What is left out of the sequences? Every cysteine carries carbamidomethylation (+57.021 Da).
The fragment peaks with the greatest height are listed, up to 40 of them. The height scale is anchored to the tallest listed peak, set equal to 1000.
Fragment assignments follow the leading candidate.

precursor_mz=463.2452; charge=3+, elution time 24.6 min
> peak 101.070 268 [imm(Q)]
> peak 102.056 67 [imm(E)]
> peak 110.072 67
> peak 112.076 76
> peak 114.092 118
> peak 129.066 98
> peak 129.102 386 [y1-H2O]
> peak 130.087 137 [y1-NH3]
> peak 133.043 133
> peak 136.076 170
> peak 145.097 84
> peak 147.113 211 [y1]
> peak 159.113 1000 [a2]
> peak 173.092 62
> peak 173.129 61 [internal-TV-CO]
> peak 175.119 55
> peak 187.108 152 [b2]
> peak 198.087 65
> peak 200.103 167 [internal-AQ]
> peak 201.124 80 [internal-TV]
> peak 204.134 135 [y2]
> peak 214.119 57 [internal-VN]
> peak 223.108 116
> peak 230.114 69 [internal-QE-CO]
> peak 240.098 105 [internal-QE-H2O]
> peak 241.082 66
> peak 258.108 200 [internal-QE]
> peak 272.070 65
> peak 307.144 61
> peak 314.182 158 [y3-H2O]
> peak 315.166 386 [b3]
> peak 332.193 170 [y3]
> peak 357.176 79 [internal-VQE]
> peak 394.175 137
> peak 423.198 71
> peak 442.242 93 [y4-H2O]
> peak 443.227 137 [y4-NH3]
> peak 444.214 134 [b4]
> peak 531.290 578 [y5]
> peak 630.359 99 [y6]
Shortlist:
#1 SVQEVNTVAQQGK: 0.99
Mods: none | Calculated mass: 1386.7103 Da | Precursor error: +2.5 ppm | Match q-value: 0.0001 | Neutral mass: 1386.714 Da | Order taken from the database: S1-V2, V5-T7, A9-Q10

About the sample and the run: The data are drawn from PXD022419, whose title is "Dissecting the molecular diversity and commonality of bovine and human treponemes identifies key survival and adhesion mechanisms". Experimental condition: material: cell pellet. Digestion: trypsin. Data were collected on Q Exactive.